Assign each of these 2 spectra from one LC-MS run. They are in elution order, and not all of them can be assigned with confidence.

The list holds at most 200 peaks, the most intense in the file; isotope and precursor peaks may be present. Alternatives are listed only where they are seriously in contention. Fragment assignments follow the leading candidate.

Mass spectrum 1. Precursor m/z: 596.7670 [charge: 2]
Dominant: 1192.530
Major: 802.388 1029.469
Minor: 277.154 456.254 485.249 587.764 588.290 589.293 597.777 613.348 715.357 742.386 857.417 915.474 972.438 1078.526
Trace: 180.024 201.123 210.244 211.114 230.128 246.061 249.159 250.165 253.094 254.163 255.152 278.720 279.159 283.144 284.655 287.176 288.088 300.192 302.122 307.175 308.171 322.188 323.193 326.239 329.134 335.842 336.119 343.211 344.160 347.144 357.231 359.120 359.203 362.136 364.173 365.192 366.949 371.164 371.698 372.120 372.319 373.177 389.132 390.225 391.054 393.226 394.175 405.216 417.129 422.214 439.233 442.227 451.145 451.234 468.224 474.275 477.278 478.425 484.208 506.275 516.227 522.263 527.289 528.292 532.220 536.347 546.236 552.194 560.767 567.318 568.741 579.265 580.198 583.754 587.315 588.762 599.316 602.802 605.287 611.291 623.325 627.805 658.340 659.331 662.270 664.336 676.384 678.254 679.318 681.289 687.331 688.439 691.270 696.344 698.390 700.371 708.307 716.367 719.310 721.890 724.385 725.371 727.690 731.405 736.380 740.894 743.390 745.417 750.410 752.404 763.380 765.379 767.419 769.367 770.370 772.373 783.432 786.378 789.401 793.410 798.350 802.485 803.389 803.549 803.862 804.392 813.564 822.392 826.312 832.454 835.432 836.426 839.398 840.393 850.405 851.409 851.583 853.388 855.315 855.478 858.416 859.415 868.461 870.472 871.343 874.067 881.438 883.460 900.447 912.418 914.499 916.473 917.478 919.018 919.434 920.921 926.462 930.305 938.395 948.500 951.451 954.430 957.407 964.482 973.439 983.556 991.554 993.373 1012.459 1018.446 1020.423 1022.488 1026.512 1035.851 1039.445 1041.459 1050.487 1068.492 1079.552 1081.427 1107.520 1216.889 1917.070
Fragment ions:
y2 +FR	322.19
y3 +Y	485.25
y4 +K	613.35
y4^2	307.18
y5 +E	742.39
y5^2	371.70
y6 +D	857.42
y7 +D	972.44
y8 +G	1029.47
b3 +YGD	336.12
b4 +D	451.15
b5 +E	580.20
b7 +KY	871.34
y3-17	468.22
y5-18	724.39
y5-17	725.37
y6-18	839.40
y6-17	840.39
y7-18	954.43
b6-17	691.27
a5	552.19
precursor-18^2	587.76
precursor	1192.53
internal KYF	439.23
y2 isotope	323.19
y5 isotope	743.39
y6 isotope	858.42
y7 isotope	973.44
What it could be:
* YGDDEKYFR - almost certain
Matched intensity: 48% | Bond coverage: 7 of 8 | Neutral mass: 1191.519 Da

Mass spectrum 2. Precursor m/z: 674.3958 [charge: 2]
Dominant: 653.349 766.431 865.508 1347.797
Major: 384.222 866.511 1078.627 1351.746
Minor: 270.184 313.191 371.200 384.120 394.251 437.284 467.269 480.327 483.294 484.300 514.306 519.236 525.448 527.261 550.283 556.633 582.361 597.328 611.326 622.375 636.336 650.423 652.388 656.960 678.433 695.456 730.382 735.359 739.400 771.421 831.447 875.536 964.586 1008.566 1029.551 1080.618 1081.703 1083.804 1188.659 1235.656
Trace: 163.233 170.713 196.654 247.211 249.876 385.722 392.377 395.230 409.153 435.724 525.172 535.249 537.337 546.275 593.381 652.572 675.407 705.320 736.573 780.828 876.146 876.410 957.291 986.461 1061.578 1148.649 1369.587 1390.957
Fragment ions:
y6	653.35
y7 +L	766.43
y8 +V	865.51
y9 +V	964.59
y10 +N	1078.63
b2 +(+57.02)-LV	270.18
b3 +N	384.22
b4 +V	483.29
b5 +V	582.36
b6 +L	695.46
y3-17	371.20
y6-17	636.34
y10-17	1061.58
b6-17	678.43
precursor	1347.80
internal VNV	313.19
b4 isotope	484.30
y8 isotope	866.51
What it could be:
* (+57.02)-LVNVVLGAHNVR - less likely
Neutral mass: 1346.777 Da

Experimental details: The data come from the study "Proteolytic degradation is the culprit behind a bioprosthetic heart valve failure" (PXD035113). The analysed material came from Homo sapiens. The study asks which factors drive structural valve deterioration of bioprosthetic heart valves fixed with ethylene glycol diglycidyl ether (EGDE) instead of glutaraldehyde. Proteomes of EGDE-treated bioprosthetic valves explanted because of structural valve deterioration were compared with native aortic valves excised for calcific aortic valve disease. Leaflet tissue homogenised in T-PER with protease inhibitors, acetone precipitation, urea, DTT/iodoacetamide, trypsin digestion, C18 ZipTip desalting; nanoUHPLC C18 (Bruker Fifteen column), timsTOF Pro DDA-PASEF, positive mode. For digestion, trypsin was used.